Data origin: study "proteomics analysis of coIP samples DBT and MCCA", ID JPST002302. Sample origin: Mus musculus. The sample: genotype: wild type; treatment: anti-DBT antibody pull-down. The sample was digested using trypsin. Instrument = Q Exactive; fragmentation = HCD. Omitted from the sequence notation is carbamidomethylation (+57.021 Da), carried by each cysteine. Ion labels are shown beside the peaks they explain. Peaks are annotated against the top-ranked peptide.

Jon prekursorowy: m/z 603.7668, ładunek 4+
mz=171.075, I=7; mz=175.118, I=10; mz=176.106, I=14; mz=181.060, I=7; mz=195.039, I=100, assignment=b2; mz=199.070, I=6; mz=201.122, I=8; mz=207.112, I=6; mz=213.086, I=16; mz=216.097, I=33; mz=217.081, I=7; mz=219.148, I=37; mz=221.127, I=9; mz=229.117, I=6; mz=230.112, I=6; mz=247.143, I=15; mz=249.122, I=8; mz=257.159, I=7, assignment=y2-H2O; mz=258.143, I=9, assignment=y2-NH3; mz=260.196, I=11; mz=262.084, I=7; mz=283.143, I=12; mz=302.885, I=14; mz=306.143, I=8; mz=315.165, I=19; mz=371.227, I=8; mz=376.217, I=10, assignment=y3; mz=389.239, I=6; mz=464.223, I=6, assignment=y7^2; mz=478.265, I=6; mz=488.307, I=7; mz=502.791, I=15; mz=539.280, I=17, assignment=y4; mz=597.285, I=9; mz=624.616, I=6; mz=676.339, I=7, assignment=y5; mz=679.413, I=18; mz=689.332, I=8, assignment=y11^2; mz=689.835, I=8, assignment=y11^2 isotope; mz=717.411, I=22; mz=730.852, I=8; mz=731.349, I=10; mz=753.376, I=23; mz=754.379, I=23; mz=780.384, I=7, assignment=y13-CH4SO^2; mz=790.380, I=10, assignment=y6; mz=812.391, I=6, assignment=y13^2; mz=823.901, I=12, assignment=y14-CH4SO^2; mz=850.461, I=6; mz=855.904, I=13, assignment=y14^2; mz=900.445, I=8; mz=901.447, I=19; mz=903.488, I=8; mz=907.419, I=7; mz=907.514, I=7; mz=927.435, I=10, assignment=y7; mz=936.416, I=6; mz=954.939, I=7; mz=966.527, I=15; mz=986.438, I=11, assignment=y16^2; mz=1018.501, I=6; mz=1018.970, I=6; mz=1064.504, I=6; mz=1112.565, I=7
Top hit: GDVFTCSVM[Oxidation]HEALHNHYTQK plus a sodium ion in place of a proton (+21.982 Da), site not determined
Reliability: 90%
Precursor neutral mass: 2411.038 Da